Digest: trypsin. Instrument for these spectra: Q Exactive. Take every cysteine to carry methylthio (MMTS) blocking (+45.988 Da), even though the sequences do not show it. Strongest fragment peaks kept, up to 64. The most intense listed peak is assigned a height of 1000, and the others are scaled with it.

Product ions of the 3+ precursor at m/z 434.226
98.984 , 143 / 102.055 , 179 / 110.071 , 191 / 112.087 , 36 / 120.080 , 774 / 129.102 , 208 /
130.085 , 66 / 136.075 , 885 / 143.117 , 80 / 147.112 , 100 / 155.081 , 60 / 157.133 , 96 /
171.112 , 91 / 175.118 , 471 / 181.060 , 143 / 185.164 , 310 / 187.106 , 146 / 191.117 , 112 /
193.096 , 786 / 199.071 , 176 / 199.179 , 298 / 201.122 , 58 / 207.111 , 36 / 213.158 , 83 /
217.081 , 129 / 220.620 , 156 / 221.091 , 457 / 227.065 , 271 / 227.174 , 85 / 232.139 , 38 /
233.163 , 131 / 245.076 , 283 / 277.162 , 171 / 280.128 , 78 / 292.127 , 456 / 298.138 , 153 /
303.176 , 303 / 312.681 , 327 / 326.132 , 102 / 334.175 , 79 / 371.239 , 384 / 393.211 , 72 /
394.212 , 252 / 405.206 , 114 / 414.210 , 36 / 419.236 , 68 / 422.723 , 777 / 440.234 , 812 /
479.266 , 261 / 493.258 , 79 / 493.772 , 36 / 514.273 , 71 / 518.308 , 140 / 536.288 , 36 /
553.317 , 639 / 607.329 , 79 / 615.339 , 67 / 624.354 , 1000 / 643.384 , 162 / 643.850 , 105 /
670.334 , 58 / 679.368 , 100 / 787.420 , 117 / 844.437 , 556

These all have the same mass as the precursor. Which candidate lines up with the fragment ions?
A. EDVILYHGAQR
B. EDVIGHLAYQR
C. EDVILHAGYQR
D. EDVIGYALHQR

D: EDVIGYALHQR. How many b and y ions does each candidate match? 6 for A, 8 for B, 6 for C and 14 for D.

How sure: very high, 99%
Fragment annotation: {"102.055": "a1", "110.071": "Imm-H", "112.087": "Imm-R-NH3", "136.075": "Imm-Y", "143.117": "internal-IG-CO", "171.112": "internal-IG", "175.118": "y1", "185.164": "internal-VI-CO", "193.096": "internal-GY-CO", "213.158": "internal-VI", "217.081": "a2", "220.620": "y3++", "221.091": "internal-GY", "227.065": "b2-H2O", "245.076": "b2", "277.162": "y4++", "292.127": "internal-GYA", "303.176": "y2", "312.681": "y5++", "326.132": "b3-H2O", "334.175": "internal-IGY", "394.212": "y6++", "414.210": "y7-NH3++", "422.723": "y7++", "440.234": "y3", "479.266": "y8++", "536.288": "y4-NH3", "553.317": "y4", "607.329": "y5-NH3", "624.354": "y5", "787.420": "y6", "844.437": "y7"}